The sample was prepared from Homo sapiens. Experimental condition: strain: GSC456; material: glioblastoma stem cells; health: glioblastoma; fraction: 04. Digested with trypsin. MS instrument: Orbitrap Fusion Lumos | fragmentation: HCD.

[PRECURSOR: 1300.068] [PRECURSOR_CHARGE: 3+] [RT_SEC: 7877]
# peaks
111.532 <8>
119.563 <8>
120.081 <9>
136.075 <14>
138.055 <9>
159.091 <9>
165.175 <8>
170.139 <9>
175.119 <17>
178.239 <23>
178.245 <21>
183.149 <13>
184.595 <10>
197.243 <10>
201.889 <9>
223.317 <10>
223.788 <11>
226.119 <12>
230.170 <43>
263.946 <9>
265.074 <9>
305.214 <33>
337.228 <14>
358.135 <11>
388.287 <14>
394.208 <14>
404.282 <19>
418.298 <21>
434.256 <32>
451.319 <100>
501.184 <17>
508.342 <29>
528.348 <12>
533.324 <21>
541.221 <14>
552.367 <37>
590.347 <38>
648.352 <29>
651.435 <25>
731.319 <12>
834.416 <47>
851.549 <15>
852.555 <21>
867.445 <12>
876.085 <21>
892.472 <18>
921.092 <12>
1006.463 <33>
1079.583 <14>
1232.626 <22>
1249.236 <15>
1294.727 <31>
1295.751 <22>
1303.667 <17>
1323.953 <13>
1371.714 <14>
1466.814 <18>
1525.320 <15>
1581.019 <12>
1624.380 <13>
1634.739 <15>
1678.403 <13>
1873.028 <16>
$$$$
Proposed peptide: [TMTpro]-EVDADGDLIAVSNLNDSDK[TMTpro]LQLLSLVTK[TMTpro] - fairly high, 90%
Modifications: a TMTpro tag on the N-terminus, a TMTpro tag on K19 and a TMTpro tag on K28; Molecular formula: C152[13C]21H292N36[15N]6O57; Theoretical neutral mass: 3897.1768 Da; Share of listed intensity explained: 37%; Protein: Gasdermin-E (GSDME, O60443); Taxon: Homo sapiens
What each peak is:
305.21	whole tag
434.26	b1
451.32	y1
533.32	b2
552.37	y2
648.35	b3
651.44	y3
834.42	b5
851.55	y5
876.09	y10++
1006.46	b7
1232.63	b9
1303.67	b10
1624.38	b25++